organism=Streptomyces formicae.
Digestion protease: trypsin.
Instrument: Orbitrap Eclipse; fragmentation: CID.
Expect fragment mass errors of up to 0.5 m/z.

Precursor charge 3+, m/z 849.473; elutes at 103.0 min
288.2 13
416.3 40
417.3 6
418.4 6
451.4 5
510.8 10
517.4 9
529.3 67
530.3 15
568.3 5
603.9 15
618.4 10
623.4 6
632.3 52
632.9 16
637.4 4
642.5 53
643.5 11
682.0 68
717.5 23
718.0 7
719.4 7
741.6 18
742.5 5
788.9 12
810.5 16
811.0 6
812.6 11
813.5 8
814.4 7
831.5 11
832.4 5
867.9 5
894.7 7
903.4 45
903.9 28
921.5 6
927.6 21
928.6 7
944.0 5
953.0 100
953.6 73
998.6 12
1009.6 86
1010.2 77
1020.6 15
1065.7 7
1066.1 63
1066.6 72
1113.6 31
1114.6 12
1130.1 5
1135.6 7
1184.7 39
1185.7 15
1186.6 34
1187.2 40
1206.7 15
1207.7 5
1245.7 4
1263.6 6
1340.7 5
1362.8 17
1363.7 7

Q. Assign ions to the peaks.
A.
288.2 y(2) +LR
416.3 y(3) +Q
529.3 y(4) +L
642.5 y(5) +L
741.6 y(6) +V
812.6 y(7) +A
927.6 y(8) +D
998.6 y(9) +A
1113.6 y(10) +D
1184.7 y(11) +A
1340.7 y(13) +GV
418.4 b(1) +[TMTpro]-I
517.4 b(2) +V
618.4 b(3) +T
719.4 b(4) +T
921.5 b(6) +SD
1020.6 b(7) +V
510.8 b(7) 2+
1135.6 b(8) +D
1206.7 b(9) +A
603.9 b(9) 2+
1263.6 b(10) +G
632.3 b(10) 2+
1362.8 b(11) +V
682.0 b(11) 2+
717.5 b(12) 2+ +A
810.5 b(14) 2+ +DA
867.9 b(15) 2+ +D
903.4 b(16) 2+ +A
953.0 b(17) 2+ +V
1009.6 b(18) 2+ +L
1066.1 b(19) 2+ +L
1130.1 b(20) 2+ +Q
1186.6 b(21) 2+ +L
1245.7 b(10)-H2O
894.7 b(16)-H2O 2+
944.0 b(17)-H2O 2+
417.3 y(3) isotope
530.3 y(4) isotope
643.5 y(5) isotope
742.5 y(6) isotope
928.6 y(8) isotope
1114.6 y(10) isotope
1185.7 y(11) isotope
1207.7 b(9) isotope
1363.7 b(11) isotope

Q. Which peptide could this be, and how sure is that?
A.
1. [TMTpro]-IVTTSDVDAGVADADAVLLQLR: very strong, 99%

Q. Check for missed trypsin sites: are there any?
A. No missed cleavages.

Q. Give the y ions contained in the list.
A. y2, y3, y4, y5, y6, y7, y8, y9, y10, y11 and y13.

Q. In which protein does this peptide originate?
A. 6-phospho-beta-glucosidase (KY5_2803, A0A291Q7X4), residues 62 to 83.